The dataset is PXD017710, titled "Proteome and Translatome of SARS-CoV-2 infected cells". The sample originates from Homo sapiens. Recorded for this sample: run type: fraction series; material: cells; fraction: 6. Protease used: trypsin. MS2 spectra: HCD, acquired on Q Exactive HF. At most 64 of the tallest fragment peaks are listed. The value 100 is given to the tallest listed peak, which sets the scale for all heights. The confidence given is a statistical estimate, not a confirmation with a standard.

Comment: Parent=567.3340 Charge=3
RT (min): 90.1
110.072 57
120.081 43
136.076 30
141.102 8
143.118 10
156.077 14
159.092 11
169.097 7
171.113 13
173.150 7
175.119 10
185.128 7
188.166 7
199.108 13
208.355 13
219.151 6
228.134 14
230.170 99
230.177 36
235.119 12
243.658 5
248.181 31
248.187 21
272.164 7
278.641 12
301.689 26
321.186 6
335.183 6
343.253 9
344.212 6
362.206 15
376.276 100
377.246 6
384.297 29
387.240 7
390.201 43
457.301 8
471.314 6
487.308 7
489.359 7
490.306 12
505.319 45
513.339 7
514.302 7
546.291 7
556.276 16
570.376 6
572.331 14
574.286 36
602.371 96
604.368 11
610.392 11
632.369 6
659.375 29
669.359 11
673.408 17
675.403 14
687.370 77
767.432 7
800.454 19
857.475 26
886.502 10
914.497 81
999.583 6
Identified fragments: internal AP-28 at 141.10, internal LG-28 at 143.12, internal AP at 169.10, internal LG at 171.11, internal LA at 185.13, internal LGG at 228.13, whole tag at 230.17, y3^2 at 301.69, a1 at 362.21, y1 at 376.28, b1 at 390.20, y2-18 at 487.31, y2 at 505.32, a3 at 546.29, b3-18 at 556.28, b3 at 574.29, y3 at 602.37, a4 at 659.38, b4-18 at 669.36, y4 at 673.41, b4 at 687.37, b5 at 800.45, b6 at 857.48, a7 at 886.50, b7 at 914.50
Proposed peptides:
1. (+229.16)-C(+57.02)PSILGGLAPEK(+229.16) | confident, 99%
Modifications: a TMT 6/10/11-plex tag on the N-terminus, carbamidomethylation on C1 and a TMT 6/10/11-plex tag on K12
Formula: C70[13C]8H132N16[15N]2O21S
Theoretical neutral mass: 1698.9744 Da
Intensity explained: 61%
Bond coverage: 10 of 11
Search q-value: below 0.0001
Order not shown by the fragments: P2-S3